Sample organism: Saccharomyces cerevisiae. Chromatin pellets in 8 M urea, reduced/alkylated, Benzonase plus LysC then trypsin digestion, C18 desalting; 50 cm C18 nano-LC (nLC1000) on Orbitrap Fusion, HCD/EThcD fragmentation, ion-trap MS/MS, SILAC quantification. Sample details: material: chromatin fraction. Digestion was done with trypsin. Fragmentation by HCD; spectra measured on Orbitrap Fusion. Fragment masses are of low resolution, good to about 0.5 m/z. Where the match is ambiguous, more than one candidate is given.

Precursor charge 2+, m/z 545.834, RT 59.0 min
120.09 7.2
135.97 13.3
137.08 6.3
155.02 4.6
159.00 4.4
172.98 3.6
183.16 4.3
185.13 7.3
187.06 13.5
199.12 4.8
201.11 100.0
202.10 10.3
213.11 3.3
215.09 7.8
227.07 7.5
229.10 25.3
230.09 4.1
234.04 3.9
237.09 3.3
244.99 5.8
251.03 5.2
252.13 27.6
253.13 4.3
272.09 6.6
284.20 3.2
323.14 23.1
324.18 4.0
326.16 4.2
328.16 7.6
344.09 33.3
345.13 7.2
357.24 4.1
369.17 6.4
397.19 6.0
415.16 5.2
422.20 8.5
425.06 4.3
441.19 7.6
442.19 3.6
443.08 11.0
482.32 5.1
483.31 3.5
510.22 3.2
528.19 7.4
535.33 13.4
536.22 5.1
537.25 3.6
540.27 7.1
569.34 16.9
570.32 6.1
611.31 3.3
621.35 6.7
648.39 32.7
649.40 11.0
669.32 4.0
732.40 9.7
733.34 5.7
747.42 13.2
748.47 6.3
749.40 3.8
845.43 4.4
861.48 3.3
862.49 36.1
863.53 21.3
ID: DLDVILVAPK[Label:13C(6)15N(2)]
Conf.: very strong
Modified residues: a heavy SILAC label on K10
Molecular formula: C44[13C]6H87N9[15N]2O15
Matched intensity: 60%
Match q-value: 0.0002
Source protein: Ketol-acid reductoisomerase, mitochondrial (ILV5, P06168)
Location: 188-197
Taxon: Saccharomyces cerevisiae
Precursor neutral mass: 1089.653 Da
Residues the ladder does not order: D1-L2
Peak identities: 155.02 (y1+), 252.13 (y2+), 323.14 (y3+), 422.20 (y4+), 535.33 (y5+), 648.39 (y6+), 747.42 (y7+), 862.49 (y8+), 229.10 (b2+), 344.09 (b3+), 443.08 (b4+), 669.32 (b6+), 845.43 (y8-NH3+), 326.16 (b3-H2O+), 425.06 (b4-H2O+), 201.11 (a2+), 415.16 (a4+), 536.22 (y5+ isotope), 649.40 (y6+ isotope), 748.47 (y7+ isotope), 863.53 (y8+ isotope)